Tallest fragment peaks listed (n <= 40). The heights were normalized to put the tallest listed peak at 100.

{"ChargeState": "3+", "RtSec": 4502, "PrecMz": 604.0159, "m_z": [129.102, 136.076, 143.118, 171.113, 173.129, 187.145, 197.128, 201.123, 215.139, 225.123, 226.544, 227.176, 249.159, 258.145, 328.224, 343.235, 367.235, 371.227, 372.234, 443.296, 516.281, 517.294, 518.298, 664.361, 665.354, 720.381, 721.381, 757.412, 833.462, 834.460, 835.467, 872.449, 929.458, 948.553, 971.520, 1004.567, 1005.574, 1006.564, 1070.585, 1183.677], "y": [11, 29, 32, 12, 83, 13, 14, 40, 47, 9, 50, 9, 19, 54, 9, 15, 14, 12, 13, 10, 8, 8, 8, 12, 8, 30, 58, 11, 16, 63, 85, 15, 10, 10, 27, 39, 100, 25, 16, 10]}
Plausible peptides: {"ELGITLLVVDAQDKPAK": "90%"}
Error: +0.6 ppm
Backbone bonds with an ion: 6 of 16
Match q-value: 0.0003
Protein's organism: Fervidobacterium pennivorans
Observed mass: 1809.026 Da
Peak annotations: 215.139 a2, 201.123 y2-NH3, 971.520 y9, 1070.585 y10, 872.449 y8, 757.412 y7, 129.102 y1-H2O, 443.296 y4, 1183.677 y11, 225.123 b2-H2O

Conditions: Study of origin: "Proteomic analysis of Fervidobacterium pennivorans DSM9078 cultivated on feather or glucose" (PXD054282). Material from Fervidobacterium pennivorans DSM 9078 was analysed. Sample conditions: strain: DSM 9078; genome: CP003260. The protein sample was treated with trypsin for digestion. For these measurements the instrument was Orbitrap Exploris 480.